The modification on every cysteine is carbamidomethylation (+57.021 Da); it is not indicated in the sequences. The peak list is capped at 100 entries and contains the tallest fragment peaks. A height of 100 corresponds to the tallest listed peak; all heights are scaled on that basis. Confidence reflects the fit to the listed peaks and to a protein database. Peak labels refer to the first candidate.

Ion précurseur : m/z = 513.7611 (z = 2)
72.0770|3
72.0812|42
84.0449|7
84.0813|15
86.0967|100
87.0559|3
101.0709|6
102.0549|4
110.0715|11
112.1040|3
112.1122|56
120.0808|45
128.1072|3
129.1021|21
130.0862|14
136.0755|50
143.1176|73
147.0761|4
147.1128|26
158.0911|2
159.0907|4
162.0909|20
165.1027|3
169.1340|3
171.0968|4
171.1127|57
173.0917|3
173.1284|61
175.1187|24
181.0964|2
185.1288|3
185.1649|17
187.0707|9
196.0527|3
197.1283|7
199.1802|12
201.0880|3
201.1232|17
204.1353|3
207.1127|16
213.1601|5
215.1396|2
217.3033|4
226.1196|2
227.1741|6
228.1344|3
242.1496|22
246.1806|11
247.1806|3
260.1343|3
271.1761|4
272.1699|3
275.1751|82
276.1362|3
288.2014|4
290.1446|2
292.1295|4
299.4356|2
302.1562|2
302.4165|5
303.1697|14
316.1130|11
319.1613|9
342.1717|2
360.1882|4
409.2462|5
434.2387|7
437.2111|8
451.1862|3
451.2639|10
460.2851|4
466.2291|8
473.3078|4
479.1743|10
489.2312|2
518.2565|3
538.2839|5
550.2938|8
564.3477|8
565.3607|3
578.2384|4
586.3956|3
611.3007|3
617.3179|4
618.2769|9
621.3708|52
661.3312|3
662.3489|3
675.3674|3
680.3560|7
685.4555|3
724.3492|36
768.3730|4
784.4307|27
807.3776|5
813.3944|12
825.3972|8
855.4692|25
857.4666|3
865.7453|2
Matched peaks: [(72.0812, "immonium V"), (84.0449, "immonium E-H2O"), (84.0813, "immonium K-NH3"), (86.0967, "immonium L/I"), (102.0549, "immonium E"), (129.1021, "y1-H2O"), (130.0862, "y1-NH3"), (136.0755, "immonium Y"), (147.1128, "y1"), (162.0909, "a1"), (246.1806, "y2"), (275.1751, "a2"), (303.1697, "b2"), (316.1130, "GEE internal"), (360.1882, "b3"), (409.2462, "y3"), (479.1743, "GEEY internal"), (489.2312, "b4"), (538.2839, "y4"), (618.2769, "b5"), (724.3492, "y6")]
Peptide: [Delta:H(2)C(2)]-YLGEEYVK (moderate)
Measured neutral mass: 1025.508 Da

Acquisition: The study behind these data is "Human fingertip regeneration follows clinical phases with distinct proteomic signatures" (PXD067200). The sample analysed here came from Homo sapiens. Experimental condition: material: wound fluid; clinical group: fingertip amputation wound; treatment: silicone finger cap. Peptides were generated by digestion with trypsin. Acquisition instrument: Q Exactive HF.